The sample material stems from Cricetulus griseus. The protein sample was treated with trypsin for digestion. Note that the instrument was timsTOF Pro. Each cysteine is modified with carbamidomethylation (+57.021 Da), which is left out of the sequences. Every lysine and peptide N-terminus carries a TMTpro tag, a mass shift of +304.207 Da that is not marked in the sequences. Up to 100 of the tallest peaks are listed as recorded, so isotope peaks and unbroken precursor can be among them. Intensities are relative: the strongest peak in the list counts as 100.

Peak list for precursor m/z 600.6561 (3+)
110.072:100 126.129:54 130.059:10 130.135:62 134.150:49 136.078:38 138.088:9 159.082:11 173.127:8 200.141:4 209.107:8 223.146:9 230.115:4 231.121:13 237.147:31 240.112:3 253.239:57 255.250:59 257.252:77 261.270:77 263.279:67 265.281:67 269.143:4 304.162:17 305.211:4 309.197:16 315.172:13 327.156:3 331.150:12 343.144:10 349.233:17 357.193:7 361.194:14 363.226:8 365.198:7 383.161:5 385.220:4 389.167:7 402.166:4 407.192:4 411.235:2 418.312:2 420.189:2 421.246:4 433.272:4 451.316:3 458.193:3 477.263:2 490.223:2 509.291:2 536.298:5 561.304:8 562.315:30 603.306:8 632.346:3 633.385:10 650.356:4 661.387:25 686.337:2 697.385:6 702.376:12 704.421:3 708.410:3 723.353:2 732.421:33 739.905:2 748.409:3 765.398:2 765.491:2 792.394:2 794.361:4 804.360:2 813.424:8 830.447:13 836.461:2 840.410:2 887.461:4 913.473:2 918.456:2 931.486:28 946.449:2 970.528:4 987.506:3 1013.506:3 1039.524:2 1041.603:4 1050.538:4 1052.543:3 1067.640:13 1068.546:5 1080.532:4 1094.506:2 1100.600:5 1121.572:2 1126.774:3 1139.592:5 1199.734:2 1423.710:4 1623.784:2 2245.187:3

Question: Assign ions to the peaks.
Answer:
ion	m/z
imm(H)	110.072
tag reporter	126.129
tag reporter	130.135
tag reporter	134.150
y(2)	304.162
y(3)-NH3	402.166
b(2)	433.272
y(4)	490.223
b(3)	562.315
y(5)	603.306
a(4)	633.385
b(4)	661.387
y(6)	702.376
b(5)	732.421
b(12)-H2O++	739.905
b(13)++	813.424
y(7)	830.447
y(8)-H2O	913.473
y(8)	931.486
b(7)	970.528
y(9)-H2O	1050.538
y(9)	1068.546
y(10)-H2O	1121.572
y(10)	1139.592

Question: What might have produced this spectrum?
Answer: AGEVAHTQVLADER [high, 99%]

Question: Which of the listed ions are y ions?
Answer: y2, y4, y5, y6, y7, y8, y9 and y10.

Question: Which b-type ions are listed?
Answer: b2, b3, b4, b5, b7 and b13.

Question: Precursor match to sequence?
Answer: Using the theoretical m/z of 600.6572, one obtains an error of -1.9 ppm.